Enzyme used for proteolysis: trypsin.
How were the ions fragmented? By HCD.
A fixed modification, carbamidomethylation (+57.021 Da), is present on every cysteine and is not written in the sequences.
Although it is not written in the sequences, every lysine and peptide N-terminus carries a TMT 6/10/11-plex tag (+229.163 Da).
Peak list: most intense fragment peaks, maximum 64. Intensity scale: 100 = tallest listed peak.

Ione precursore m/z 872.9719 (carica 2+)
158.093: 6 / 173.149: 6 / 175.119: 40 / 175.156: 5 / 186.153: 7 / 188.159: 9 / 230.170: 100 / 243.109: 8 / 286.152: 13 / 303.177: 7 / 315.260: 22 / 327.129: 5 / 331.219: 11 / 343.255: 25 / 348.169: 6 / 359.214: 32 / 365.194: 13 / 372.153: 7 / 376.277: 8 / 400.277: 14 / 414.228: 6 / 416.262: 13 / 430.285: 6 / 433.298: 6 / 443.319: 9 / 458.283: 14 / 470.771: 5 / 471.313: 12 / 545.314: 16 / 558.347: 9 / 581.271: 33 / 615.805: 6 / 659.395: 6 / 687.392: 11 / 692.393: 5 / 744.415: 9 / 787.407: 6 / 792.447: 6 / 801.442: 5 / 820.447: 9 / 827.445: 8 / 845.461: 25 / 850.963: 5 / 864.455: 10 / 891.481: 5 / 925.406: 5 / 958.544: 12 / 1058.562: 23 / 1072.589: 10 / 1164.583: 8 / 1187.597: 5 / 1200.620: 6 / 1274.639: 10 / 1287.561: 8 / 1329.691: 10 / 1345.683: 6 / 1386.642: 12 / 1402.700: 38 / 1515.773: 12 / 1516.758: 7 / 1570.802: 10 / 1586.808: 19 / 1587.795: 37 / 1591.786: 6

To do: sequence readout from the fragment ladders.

Precursor neutral mass is 1743.929 Da (m/z 872.9719, charge state 2+).

y fragments, read from the C-terminus, starting with one water and one proton (19.018):
y1 175.119: +156.101 = R
y2 303.177: +128.058 = Q
y3 416.262: +113.085 = L/I
y(n) 787.407: +371.145 = a stretch that the mass alone does not identify
y(n) 1058.562: +271.155 = a stretch that the mass alone does not identify
y(n) 1187.597: +129.035 = E
y(n) 1274.639: +87.042 = S
y(n) 1345.683: +71.044 = A
y(n) 1402.700: +57.017 = G
Gap between the last y ion and the whole peptide (MH+): 342.24 = L/I with the terminal +229.16

Series: b; read from: N-terminus; start: a proton (1.007):
b1 343.255: +342.248 = L/I with the terminal +229.16
b2 400.277: +57.022 = G
b3 471.313: +71.036 = A
b4 558.347: +87.034 = S
b5 687.392: +129.045 = E
b6 744.415: +57.023 = G
b7 845.461: +101.046 = T
b8 958.544: +113.083 = L/I
b9 1072.589: +114.045 = N
b11 1329.691: +257.102 = tentatively A + W, or C(+57.02) + P, or E + Q, order unknown
How far from the last b ion to MH+ minus water? 397.23 = a stretch that the mass alone does not identify

Combined: LGASEGTLN(257.102 Da)LQR. These steps give only the mass of each gap. L stands for leucine or isoleucine, which have the same mass.

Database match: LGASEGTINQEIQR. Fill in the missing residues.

QE accounts for the 257.102 gap (calc. 257.101).
Peptide mass: 1743.932 Da (calculated).

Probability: 0.99
Labelled peaks: 158.093 y1-NH3 | 175.119 y1 | 230.170 tag ion | 243.109 internal NQ | 286.152 y2-NH3 | 303.177 y2 | 315.260 a1 | 343.255 b1 | 372.153 internal NQE | 400.277 b2 | 416.262 y3 | 443.319 a3 | 471.313 b3 | 558.347 b4 | 659.395 a5 | 687.392 b5 | 744.415 b6 | 787.407 y6 | 827.445 b7-H2O | 845.461 b7 | 864.455 p-NH3++ | 958.544 b8 | 1058.562 y9 | 1072.589 b9 | 1187.597 y10 | 1274.639 y11 | 1329.691 b11 | 1345.683 y12 | 1402.700 y13